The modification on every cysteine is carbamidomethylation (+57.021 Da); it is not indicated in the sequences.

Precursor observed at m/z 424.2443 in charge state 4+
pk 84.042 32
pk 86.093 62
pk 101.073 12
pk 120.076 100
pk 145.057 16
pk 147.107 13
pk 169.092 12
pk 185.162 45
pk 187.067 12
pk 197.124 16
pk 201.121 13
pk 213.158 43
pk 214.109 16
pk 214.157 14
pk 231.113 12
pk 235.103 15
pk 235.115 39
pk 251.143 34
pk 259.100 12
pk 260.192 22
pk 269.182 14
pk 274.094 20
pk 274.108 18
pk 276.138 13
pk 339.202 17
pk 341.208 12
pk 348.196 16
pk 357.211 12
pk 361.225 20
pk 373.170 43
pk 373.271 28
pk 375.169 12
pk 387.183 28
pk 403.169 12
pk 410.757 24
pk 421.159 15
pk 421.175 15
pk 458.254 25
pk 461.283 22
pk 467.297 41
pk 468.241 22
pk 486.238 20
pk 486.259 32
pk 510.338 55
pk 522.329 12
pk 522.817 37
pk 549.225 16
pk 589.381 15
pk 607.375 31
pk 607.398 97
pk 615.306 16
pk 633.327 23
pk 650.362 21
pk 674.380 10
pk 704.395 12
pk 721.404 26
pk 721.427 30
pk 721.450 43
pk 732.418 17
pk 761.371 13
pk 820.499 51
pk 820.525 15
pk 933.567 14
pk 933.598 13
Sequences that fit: {"VLSGEFQIVNPHLLK": "99%"}
Modifications: none | Elemental formula: C79H128N20O21 | Error: -4.8 ppm | Matched intensity: 41% | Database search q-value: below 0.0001 | Protein: Ribonucleoside-diphosphate reductase large subunit (RRM1, P23921) | Position in protein: 629-643 | Observed mass: 1692.948 Da | Residues whose order the peaks leave open: V1-L2, S3-G4, H12-L13, L14-K15
Annotated peaks: 260.192 = y2 +LK | 510.338 = y4 +HL | 607.398 = y5 +P | 721.427 = y6 +N | 361.225 = y6(2+) | 820.499 = y7 +V | 410.757 = y7(2+) | 933.598 = y8 +I | 467.297 = y8(2+) | 213.158 = b2 +VL | 357.211 = b4 +SG | 486.259 = b5 +E | 633.327 = b6 +F | 761.371 = b7 +Q | 522.817 = y9-NH3(2+) | 732.418 = y13-H2O(2+) | 339.202 = b4-H2O | 468.241 = b5-H2O | 615.306 = b6-H2O | 185.162 = a2 | 461.283 = int(PHLL)

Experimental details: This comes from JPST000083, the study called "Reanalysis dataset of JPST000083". The sample material stems from Homo sapiens. Conditions of this sample: strain: 414C2 induced pluripotent stem cell line; material: cells. The protein sample was treated with trypsin for digestion. Mass spectrometer used: TripleTOF 5600.